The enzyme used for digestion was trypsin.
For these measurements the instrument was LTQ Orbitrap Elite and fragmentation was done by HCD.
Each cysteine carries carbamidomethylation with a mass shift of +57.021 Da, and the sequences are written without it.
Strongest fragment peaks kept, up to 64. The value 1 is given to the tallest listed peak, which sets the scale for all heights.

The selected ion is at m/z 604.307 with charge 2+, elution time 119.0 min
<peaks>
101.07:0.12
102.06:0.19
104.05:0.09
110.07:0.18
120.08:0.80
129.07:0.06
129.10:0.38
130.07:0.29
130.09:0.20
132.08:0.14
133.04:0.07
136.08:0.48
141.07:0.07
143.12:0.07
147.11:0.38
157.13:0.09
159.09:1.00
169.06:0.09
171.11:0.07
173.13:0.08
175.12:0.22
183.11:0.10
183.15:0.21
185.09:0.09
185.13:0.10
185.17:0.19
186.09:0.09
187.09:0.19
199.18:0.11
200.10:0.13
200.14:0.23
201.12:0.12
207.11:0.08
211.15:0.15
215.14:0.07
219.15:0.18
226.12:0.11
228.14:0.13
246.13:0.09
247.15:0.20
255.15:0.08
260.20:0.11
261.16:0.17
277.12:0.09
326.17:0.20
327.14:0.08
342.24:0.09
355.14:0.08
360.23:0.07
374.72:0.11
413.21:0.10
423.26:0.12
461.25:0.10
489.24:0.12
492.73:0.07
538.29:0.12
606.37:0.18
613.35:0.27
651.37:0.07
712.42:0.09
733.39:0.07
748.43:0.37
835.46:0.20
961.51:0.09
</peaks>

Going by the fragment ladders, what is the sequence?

The 2+ precursor at m/z 604.307 corresponds to a neutral mass of 1206.599 Da.

Reading the y ions from the C-terminus, with water plus a proton (19.018) as the start:
y1 147.11: +128.09 = K
y2 260.20: +113.09 = L/I
y3 423.26: +163.06 = Y
y4 538.29: +115.03 = D
y5 651.37: +113.08 = L/I
y6 748.43: +97.06 = P
y7 835.46: +87.03 = S
Between the last y ion and the whole peptide (MH+): 372.15 = tentatively W + W

Reading, N- to C-terminus: <gap 372.15>SPLDYLK (unresolved stretches are given as masses). Each L may be isoleucine.

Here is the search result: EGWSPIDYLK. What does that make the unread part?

Gap 372.15 -> EGW (372.143)
Peptide mass: 1206.592 Da (calculated).

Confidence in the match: firm
Ions assigned:
- a1, 102.06
- y1-H2O, 129.10
- y1-NH3, 130.09
- imm(Y), 136.08
- y1, 147.11
- imm(W), 159.09
- b2-H2O, 169.06
- y2, 260.20
- internal PID, 326.17
- b3-H2O, 355.14
- y6++, 374.72
- internal SPID, 413.21
- y3, 423.26
- internal PIDY, 489.24
- y4, 538.29
- y5, 651.37
- y6, 748.43
- y7, 835.46